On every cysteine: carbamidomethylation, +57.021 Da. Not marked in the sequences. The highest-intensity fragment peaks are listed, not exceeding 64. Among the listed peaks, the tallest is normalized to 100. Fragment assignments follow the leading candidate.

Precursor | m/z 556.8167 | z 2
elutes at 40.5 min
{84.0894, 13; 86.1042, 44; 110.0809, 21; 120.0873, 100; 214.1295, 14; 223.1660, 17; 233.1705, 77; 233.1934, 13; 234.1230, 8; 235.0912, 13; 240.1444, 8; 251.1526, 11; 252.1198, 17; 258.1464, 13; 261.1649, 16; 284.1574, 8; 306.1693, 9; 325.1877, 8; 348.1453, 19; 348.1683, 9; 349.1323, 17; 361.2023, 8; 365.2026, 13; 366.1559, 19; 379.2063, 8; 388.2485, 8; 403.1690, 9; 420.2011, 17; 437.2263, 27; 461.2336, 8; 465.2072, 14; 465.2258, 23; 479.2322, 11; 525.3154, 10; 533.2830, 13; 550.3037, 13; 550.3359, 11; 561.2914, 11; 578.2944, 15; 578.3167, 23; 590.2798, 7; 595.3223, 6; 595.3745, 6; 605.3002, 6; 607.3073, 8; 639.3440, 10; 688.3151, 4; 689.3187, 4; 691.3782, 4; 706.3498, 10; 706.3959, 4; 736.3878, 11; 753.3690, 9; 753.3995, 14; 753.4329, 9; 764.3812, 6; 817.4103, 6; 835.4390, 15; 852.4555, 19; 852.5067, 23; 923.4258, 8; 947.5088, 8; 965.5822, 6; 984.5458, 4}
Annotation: 388.2485: y3 +LQK, 525.3154: y4 +H, 753.3995: y6 +NN, 852.4555: y7 +V, 261.1649: b2 +FI, 258.1464: y2-NH3, 736.3878: y6-NH3, 835.4390: y7-NH3
Match: FIVNNHLQK
How sure: 90%
Mods: none
Calculated mass: 1111.6138 Da
Share of listed intensity explained: 11%
Bonds covered: 4 of 8
Organism: Helicobacter pylori

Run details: Experimental condition: organism: Helicobacter pylori. Digestion was done with trypsin.